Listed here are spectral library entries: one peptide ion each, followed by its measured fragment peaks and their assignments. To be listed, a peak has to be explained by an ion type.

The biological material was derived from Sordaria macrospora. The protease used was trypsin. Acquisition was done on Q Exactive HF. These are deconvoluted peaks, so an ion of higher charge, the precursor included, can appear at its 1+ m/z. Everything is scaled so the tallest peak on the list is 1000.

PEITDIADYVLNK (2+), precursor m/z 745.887
129.103	190 [y1-H2O],
136.076	304 [imm(Y)],
147.113	127 [y1],
187.145	118 [IT-CO internal],
199.108	473 [a2],
215.139	48 [IT internal],
227.103	1000 [b2],
243.134	48 [EI internal],
261.155	294 [y2],
340.189	193 [b3],
374.241	166 [y3],
473.312	61 [y4],
556.262	314 [b5],
636.375	122 [y5],
751.395	66 [y6],
822.439	258 [y7],
855.400	106 [b8],
1050.547	175 [y9],
1151.591	289 [y10],
1264.682	347 [y11],
1393.714	50 [y12]
Estimated confidence: secure, 99%

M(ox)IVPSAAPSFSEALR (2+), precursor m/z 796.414
120.081	30 [imm(F)],
175.119	29 [y1],
197.129	55 [b2-CH4SO],
233.132	233 [a2],
256.129	28 [PSA internal],
261.127	281 [b2],
296.197	93 [b3-CH4SO],
327.166	32 [PSAA internal],
332.200	31 [a3],
342.184	23 [b3-H2O],
360.195	336 [b3],
666.353	11 [y13++],
906.471	198 [y8],
977.498	62 [y9],
1031.529	25 [y10-NH3],
1048.531	40 [y10],
1135.566	46 [y11],
1214.605	29 [y12-H2O],
1232.627	1000 [y12],
1331.707	44 [y13]
Estimated confidence: secure, 99%

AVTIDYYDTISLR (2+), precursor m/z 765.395
136.076	146 [imm(Y)],
143.118	269 [a2],
171.113	264 [b2],
173.129	75 [VT-CO internal],
175.120	110 [y1],
183.114	41 [VT-H2O internal],
187.145	371 [TI-CO internal],
197.129	41 [TI-H2O internal],
201.124	74 [VT internal],
215.139	94 [TI internal],
229.119	41 [ID internal],
254.150	271 [b3-H2O],
272.161	237 [b3],
330.167	168 [TID internal],
367.236	47 [b4-H2O],
375.236	82 [y3],
488.320	35 [y4],
589.369	259 [y5],
704.397	223 [y6],
867.460	378 [y7],
1030.524	460 [y8],
1127.536	41 [y9-H2O],
1145.550	1000 [y9],
1258.631	229 [y10],
1359.685	284 [y11]
Estimated confidence: secure, 99%

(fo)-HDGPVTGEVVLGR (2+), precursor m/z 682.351
110.072	625 [imm(H)],
166.061	448 [b1],
175.119	307 [y1],
232.141	127 [y2],
253.093	228 [a2],
263.077	195 [b2-H2O],
281.088	694 [b2],
320.099	153 [b3-H2O],
338.110	515 [b3],
345.224	143 [y3],
444.294	264 [y4],
506.236	239 [a5],
534.231	210 [b5],
543.361	141 [y5],
729.428	590 [y7],
830.474	819 [y8],
929.552	177 [y9],
1026.598	745 [y10],
1083.619	1000 [y11],
1198.642	372 [y12]
Estimated confidence: probable, 90%